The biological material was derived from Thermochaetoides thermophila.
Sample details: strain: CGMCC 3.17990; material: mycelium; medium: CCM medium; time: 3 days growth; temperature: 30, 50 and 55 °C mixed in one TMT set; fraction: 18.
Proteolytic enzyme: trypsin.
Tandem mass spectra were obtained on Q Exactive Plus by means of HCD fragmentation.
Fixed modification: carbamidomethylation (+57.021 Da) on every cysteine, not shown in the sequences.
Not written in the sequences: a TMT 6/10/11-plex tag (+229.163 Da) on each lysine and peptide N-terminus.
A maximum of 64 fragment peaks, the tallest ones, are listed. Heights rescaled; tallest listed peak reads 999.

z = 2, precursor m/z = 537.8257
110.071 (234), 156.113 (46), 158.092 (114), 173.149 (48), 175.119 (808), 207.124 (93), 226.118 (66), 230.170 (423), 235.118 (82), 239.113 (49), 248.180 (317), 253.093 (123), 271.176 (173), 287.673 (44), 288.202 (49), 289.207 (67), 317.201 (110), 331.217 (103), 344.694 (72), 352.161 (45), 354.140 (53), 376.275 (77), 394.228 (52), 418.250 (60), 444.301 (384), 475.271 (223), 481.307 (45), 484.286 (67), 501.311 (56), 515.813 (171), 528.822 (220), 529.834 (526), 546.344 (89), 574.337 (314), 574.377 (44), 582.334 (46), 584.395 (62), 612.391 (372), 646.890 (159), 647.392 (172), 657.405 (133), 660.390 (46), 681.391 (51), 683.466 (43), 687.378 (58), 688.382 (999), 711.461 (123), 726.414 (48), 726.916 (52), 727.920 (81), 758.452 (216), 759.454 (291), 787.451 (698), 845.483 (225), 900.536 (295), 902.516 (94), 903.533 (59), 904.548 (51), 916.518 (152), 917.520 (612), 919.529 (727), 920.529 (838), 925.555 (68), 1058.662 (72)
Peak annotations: 175.119 is y1 +R, 288.202 is y2 +L, 501.311 is y4 +NV, 657.405 is y6 +GV, 758.452 is y7 +T, 317.201 is b1 +S, 418.250 is b2 +T, 475.271 is b3 +G, 574.337 is b4 +V, 688.382 is b5 +N, 787.451 is b6 +V, 900.536 is b7 +L, 158.092 is y1-NH3, 271.176 is y2-NH3, 484.286 is y4-NH3, 289.207 is a1, 546.344 is a4, 660.390 is a5, 759.454 is a6, 528.822 is p-H2O^2, 230.170 is cleaved tag
Candidate: STGVNVLR
ID confidence: 0.99
Modifications: only the fixed ones
Chemical formula: C43[13C]4H84N13[15N]O14
Precursor mass error: -2.6 ppm
Explained intensity: 44%
Protein: ATP synthase F(0) complex subunit e, mitochondrial (CTHT_0056980, G0SCF0)
Residues: 5-12
Measured neutral mass: 1073.637 Da